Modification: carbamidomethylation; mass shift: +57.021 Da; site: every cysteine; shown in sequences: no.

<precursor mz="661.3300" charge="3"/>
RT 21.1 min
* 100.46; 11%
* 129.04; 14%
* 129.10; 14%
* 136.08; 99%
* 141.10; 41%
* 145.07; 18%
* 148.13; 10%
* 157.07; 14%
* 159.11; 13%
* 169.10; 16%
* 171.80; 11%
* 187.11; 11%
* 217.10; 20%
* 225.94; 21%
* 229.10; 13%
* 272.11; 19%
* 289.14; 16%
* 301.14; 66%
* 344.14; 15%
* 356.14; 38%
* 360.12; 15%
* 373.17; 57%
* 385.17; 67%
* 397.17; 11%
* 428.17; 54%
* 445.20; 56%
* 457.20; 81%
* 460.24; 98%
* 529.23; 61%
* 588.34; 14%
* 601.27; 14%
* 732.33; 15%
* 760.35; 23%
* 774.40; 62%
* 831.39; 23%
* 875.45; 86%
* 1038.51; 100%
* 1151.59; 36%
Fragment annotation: {"y_1-H2O": 129.10, "immonium Y": 136.08, "a_2": 141.10, "internal-SV-CO": 159.11, "b_2": 169.10, "internal-SV": 187.11, "y_4": 460.24, "y_5": 588.34, "b_7": 732.33, "y_7": 774.40, "b_8": 831.39, "y_8": 875.45, "y_9": 1038.51, "y_10": 1151.59}
ID: APSVETM[+15.9949]VLYTGEKPSEK
Confidence: fairly confident
Precursor mass error: -1.6 ppm
Intensity explained: 46%
Cleavages seen: 8 of 17
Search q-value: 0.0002
Order not shown by the fragments: A1-P2, S3-M7, G12-E13, P15-K18

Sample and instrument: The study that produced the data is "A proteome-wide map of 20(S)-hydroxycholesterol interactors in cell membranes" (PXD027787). Derived from Mus musculus. Biotinylated probe pulldowns from NIH3T3 cell lysates; on-bead reduction, alkylation and trypsin digestion; C18 stage-tip desalting; TMT6/TMT10 labelling or label-free; Orbitrap Eclipse with real-time search and Q Exactive HF. Recorded for this sample: strain: NIH3T3; material: cell lysate; extract: biotinylated 20(S)-hydroxycholesterol probe pulldown. The protein sample was treated with trypsin for digestion. These are HCD spectra.